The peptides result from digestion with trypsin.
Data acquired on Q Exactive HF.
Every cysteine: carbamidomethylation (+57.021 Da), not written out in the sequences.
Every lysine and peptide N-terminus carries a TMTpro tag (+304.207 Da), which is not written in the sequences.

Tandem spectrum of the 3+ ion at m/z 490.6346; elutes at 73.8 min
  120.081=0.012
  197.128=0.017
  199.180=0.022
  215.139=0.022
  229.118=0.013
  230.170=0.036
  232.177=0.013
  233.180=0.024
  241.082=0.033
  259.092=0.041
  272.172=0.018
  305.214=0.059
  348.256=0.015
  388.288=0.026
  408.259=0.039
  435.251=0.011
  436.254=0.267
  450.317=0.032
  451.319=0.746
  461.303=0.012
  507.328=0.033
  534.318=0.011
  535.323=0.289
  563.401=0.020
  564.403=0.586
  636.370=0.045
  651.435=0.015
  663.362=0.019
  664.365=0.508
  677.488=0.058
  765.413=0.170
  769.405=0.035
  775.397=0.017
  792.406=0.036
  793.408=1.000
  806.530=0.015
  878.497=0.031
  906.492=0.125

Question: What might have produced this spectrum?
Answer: MVEEILK
How sure: 99%
Other contenders: none

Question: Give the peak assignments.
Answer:
229.118,int. VE
241.082,int. EE-H2O
259.092,int. EE
305.214,intact tag
408.259,a1
436.254,b1
451.319,y1
507.328,a2
535.323,b2
564.403,y2
636.370,a3
664.365,b3
677.488,y3
765.413,a4
775.397,b4-H2O
793.408,b4
806.530,y4
878.497,a5
906.492,b5

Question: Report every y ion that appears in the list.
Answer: y1, y2, y3 and y4.